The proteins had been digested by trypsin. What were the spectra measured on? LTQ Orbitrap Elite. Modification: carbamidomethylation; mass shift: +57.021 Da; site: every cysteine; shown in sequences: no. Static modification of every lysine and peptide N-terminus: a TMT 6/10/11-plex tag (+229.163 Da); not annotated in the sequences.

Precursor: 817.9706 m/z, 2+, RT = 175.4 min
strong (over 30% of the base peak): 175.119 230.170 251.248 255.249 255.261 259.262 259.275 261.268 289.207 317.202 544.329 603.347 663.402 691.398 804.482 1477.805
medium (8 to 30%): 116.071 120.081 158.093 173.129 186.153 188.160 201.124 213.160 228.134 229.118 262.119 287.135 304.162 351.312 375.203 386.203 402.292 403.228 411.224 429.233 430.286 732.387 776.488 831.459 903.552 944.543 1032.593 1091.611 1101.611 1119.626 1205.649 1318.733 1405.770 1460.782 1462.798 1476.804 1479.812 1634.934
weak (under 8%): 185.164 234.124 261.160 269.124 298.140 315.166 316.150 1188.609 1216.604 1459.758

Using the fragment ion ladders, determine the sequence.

Given a precursor m/z of 817.9706 and a charge of 2+, the neutral mass equals 1633.927 Da.

Start at 19.018 (water plus a proton) and follow the y series from the C-terminus:
y1 175.119: +156.101 = R
y2 304.162: +129.043 = E
y3 403.228: +99.066 = V
y5 603.347: +200.119 = perhaps L/I + S, or T + V (order unknown)
y6 732.387: +129.040 = E
y7 831.459: +99.072 = V
y8 944.543: +113.084 = L/I
y9 1091.611: +147.068 = F
y10 1205.649: +114.038 = N
y11 1318.733: +113.084 = L/I
Final y -> MH+: 316.20 = S with the terminal +229.16

Stepping through the b ions from the N-terminus, beginning from a proton (1.007):
b1 317.202: +316.195 = S with the terminal +229.16
b2 430.286: +113.084 = L/I
b3 544.329: +114.043 = N
b4 691.398: +147.069 = F
b5 804.482: +113.084 = L/I
b6 903.552: +99.070 = V
b7 1032.593: +129.041 = E
b8 1119.626: +87.033 = S

Given the precursor mass, the b ion at 1119.626 and the y ion at 403.228 break bonds that are 113.09 apart: L/I

Match = SLNFLVESIVER, mass (calc.) = 1633.924 Da. Telling L from I takes more than these masses.

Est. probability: 99%
Fragment annotation: imm F at 120.081, y1-NH3+ at 158.093, int SI-CO at 173.129, y1+ at 175.119, int LV-CO at 185.164, int SI at 201.124, int LV at 213.160, int LN at 228.134, int VE at 229.118, cleaved tag at 230.170, int NF-CO at 234.124, int FL at 261.160, int NF at 262.119, y2-NH3+ at 287.135, a1+ at 289.207, int VES-H2O at 298.140, y2+ at 304.162, int VES at 316.150, b1+ at 317.202, int LNF at 375.203, y3-NH3+ at 386.203, a2+ at 402.292, y3+ at 403.228, int LVES at 429.233, b2+ at 430.286, b3+ at 544.329, y5+ at 603.347, a4+ at 663.402, b4+ at 691.398, y6+ at 732.387, a5+ at 776.488, b5+ at 804.482, y7+ at 831.459, b6+ at 903.552, y8+ at 944.543, b7+ at 1032.593, y9+ at 1091.611, b8-H2O+ at 1101.611, b8+ at 1119.626, y10+ at 1205.649, y11+ at 1318.733, parent+ at 1634.934